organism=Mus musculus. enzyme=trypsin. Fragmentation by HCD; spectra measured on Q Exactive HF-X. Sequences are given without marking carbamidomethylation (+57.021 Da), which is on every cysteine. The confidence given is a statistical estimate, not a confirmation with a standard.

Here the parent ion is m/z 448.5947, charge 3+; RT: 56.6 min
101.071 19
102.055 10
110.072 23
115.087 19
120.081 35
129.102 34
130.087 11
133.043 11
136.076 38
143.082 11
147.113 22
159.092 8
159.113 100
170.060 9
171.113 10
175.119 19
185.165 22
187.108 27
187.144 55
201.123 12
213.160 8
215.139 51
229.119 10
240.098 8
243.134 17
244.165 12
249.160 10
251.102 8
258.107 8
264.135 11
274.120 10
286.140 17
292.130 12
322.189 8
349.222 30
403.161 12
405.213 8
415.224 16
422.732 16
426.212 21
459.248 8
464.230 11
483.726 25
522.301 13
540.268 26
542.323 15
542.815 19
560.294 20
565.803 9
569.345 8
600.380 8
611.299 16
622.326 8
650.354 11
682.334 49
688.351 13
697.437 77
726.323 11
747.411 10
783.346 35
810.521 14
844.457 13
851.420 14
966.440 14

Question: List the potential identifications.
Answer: LEQYLPSRPLK
Match confidence: confident, 99%

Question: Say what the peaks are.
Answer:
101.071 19 imm(Q)
102.055 10 imm(E)
110.072 23 ?
115.087 19 ?
120.081 35 ?
129.102 34 y1-H2O
130.087 11 y1-NH3
133.043 11 ?
136.076 38 imm(Y)
143.082 11 ?
147.113 22 y1
159.092 8 ?
159.113 100 ?
170.060 9 ?
171.113 10 ?
175.119 19 ?
185.165 22 ?
187.108 27 ?
187.144 55 ?
201.123 12 ?
213.160 8 ?
215.139 51 a2
229.119 10 ?
240.098 8 ?
243.134 17 b2
244.165 12 ?
249.160 10 ?
251.102 8 ?
258.107 8 ?
264.135 11 ?
274.120 10 ?
286.140 17 ?
292.130 12 ?
322.189 8 ?
349.222 30 y6++
403.161 12 ?
405.213 8 int QYL
415.224 16 ?
422.732 16 ?
426.212 21 ?
459.248 8 ?
464.230 11 ?
483.726 25 ?
522.301 13 ?
540.268 26 ?
542.323 15 y9-H2O++
542.815 19 y9-NH3++
560.294 20 ?
565.803 9 ?
569.345 8 ?
600.380 8 y5
611.299 16 ?
622.326 8 ?
650.354 11 ?
682.334 49 ?
688.351 13 ?
697.437 77 y6
726.323 11 ?
747.411 10 ?
783.346 35 ?
810.521 14 y7
844.457 13 ?
851.420 14 ?
966.440 14 ?
Another precursor seems to contribute: IGDFGMTR, charge 2, m/z 448.72; its peaks: b2 171.113, y1 175.119, b3 286.140, y4 464.230, y5 611.299, y6 726.323, y7 783.346